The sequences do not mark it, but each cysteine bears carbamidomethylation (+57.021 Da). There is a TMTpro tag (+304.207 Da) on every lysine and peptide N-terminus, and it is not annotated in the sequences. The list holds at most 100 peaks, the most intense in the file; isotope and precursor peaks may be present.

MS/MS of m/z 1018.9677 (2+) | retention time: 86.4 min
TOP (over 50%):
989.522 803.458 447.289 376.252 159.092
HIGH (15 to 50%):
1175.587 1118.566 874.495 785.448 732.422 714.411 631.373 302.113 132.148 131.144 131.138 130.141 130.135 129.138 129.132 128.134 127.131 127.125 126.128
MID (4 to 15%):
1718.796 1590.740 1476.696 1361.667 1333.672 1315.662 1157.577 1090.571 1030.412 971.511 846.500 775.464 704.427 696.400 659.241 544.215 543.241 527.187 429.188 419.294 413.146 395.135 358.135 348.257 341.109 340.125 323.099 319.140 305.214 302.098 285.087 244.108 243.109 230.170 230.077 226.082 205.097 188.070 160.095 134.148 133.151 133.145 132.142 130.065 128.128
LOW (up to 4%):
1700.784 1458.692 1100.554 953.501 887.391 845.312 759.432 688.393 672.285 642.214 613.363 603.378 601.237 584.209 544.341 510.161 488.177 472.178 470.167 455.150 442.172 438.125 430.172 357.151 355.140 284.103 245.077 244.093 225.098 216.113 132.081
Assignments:
447.289  b2
989.522  b8
376.252  b1
803.458  b6
159.092  imm. W
874.495  b7
1175.587  b10
1118.566  b9
732.422  b5
785.448  b6-H2O
631.373  b4
714.411  b5-H2O
128.134  tag reporter
126.128  tag reporter
131.138  tag reporter
302.113  y2-NH3
130.141  tag reporter
127.125  tag reporter
129.132  tag reporter
131.144  tag reporter
132.148  tag reporter
130.135  tag reporter
127.131  tag reporter
129.138  tag reporter
128.128  tag reporter
1333.672  a11
132.142  tag reporter
358.135  DNQ internal
243.109  NQ internal
1361.667  b11
133.145  tag reporter
1476.696  b12
319.140  y2
133.151  tag reporter
134.148  tag reporter
1718.796  b14
348.257  a1
1157.577  b10-H2O
775.464  a6
419.294  a2
205.097  y1
543.241  PSTAAD internal
244.108  GW internal
1090.571  a9
429.188  y3-H2O
305.214  cleaved tag
160.095  imm. W+i
971.511  b8-H2O
230.077  DN internal
544.215  y4-NH3
704.427  a5
302.098  DEG internal
1590.740  b13
846.500  a7
659.241  y5-NH3
245.077  DE internal
488.177  DEGW internal
1700.784  b14-H2O
472.178  DNQN internal
613.363  b4-H2O
1100.554  b9-H2O
544.341  b3
1458.692  b12-H2O
603.378  a4
430.172  y3-NH3
216.113  GW-CO internal
357.151  NQN internal
Peptide candidates:
* AAPSTAADEGWDNQNW - 99%
Precursor error: +0.6 ppm
Bonds covered: 15 of 15
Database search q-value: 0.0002
Protein match: ADP-ribosylation factor GTPase-activating protein 1 (Arfgap1, Q62848)
Residues: 400-415
Protein's organism: Rattus norvegicus
Neutral mass: 2035.921 Da
Stretches of unproven order: none

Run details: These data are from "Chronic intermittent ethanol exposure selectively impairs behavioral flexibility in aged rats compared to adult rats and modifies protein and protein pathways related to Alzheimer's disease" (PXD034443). organism=Rattus norvegicus. Recorded for this sample: material: hippocampus; time: young adult (8 weeks old at start); tmt mix: ethanol gavage and water gavage rats; fraction: 9. Digestion was done with trypsin. What were the spectra measured on? Q Exactive HF.